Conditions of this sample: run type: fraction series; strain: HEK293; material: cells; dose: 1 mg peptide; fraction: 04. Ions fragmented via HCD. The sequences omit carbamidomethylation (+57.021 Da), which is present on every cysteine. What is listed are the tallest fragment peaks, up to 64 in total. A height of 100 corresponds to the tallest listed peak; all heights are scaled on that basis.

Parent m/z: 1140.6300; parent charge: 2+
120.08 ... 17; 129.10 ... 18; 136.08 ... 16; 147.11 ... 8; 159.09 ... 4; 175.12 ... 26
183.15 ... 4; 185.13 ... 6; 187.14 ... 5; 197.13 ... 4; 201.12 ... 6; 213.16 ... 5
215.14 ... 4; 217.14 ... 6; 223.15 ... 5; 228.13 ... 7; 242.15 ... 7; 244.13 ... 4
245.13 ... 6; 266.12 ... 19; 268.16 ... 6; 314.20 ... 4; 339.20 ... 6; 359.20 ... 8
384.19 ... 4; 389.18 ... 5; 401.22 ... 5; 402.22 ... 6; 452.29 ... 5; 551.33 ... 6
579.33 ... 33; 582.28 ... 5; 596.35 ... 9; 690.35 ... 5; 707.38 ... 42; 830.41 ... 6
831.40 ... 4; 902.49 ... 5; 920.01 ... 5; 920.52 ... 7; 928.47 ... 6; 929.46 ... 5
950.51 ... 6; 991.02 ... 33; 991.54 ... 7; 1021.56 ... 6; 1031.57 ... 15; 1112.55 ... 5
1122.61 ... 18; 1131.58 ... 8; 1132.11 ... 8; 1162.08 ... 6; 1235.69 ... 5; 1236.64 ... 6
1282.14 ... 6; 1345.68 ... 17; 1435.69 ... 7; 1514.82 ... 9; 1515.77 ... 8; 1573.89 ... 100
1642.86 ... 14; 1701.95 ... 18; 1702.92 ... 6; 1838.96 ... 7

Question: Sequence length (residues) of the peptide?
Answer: Its length is 19 residues.

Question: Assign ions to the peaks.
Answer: 175.12 [y1 +R], 920.52 [y7], 1021.56 [y8 +T], 1122.61 [y9 +T], 1235.69 [y10 +L], 1573.89 [y13 +PLQ], 920.01 [y15^2+ +HQ], 201.12 [b2 +SL], 314.20 [b3 +L], 579.33 [b5 +QH], 707.38 [b6 +Q], 1701.95 [b15], 1031.57 [y17-H2O^2+], 690.35 [b6-NH3], 551.33 [a5], 1132.11 [p-NH3^2+], 187.14 [int(LT-CO)], 197.13 [int(LT-H2O)], 215.14 [int(LT)], 242.15 [int(LQ)], 266.12 [int(QH)], 339.20 [int(QPL)], 452.29 [int(PLQL)], 136.08 [imm(Y)]

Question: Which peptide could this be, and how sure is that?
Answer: SLLQHQPLQLTTLLDQYIR (99%)

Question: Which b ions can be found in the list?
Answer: b2, b3, b5, b6 and b15.

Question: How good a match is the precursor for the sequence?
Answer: The error is -8.0 ppm relative to the theoretical m/z of 1140.6392.